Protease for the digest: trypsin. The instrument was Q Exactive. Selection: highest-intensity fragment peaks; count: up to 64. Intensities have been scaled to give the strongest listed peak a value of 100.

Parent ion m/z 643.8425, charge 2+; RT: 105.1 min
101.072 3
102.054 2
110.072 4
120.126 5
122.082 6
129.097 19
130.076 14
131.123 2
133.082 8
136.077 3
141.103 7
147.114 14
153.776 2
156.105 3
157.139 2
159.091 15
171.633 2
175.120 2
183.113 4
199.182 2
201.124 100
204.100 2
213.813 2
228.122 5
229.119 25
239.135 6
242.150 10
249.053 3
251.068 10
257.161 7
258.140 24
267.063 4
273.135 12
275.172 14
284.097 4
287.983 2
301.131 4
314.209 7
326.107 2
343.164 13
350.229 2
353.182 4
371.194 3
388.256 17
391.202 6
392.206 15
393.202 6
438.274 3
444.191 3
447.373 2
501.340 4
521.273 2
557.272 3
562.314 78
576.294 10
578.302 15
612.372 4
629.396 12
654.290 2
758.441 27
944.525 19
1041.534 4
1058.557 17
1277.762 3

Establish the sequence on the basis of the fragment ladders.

The precursor is at m/z 643.8425, its charge is 2+, and its neutral mass is 1285.670 Da.

y ladder as read from the C-terminus, with water plus a proton (19.018) as the base:
y1 147.114: +128.096 = K
y2 275.172: +128.058 = Q
y3 388.256: +113.084 = L/I
y4 501.340: +113.084 = L/I
y5 629.396: +128.056 = Q
y6 758.441: +129.045 = E
y7 944.525: +186.084 = W
y8 1058.557: +114.032 = N
Difference between MH+ and the last y ion: 228.12 = possibly D + L/I, or E + V

b series, reading in from the N-terminus, initial value a proton (1.007):
b2 229.119: +228.112 = possibly D + L/I, or E + V, or M + P
b3 343.164: +114.045 = N

These singly charged ions give only part of the sequence: [gap 228.112]NWEQLLQK. L stands for leucine or isoleucine, which have the same mass.

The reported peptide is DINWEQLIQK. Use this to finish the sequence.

- DI: calculated 228.111, observed 228.112
Whole peptide: calculated 1285.667 Da, measured 1285.670.

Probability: 99%
Fragment annotation:
147.11,y(1)+
275.17,y(2)+
388.26,y(3)+
501.34,y(4)+
629.40,y(5)+
758.44,y(6)+
944.53,y(7)+
1058.56,y(8)+
229.12,b(2)+
343.16,b(3)+
257.16,y(2)-H2O+
258.14,y(2)-NH3+
612.37,y(5)-NH3+
1041.53,y(8)-NH3+
521.27,y(8)-NH3++
201.12,a(2)+
242.15,int(QL)
273.14,int(NW-CO)
301.13,int(NW)
353.18,int(EQL-H2O)
371.19,int(EQL)
444.19,int(WEQ)
557.27,int(WEQL)
101.07,Q immonium
102.05,E immonium
159.09,W immonium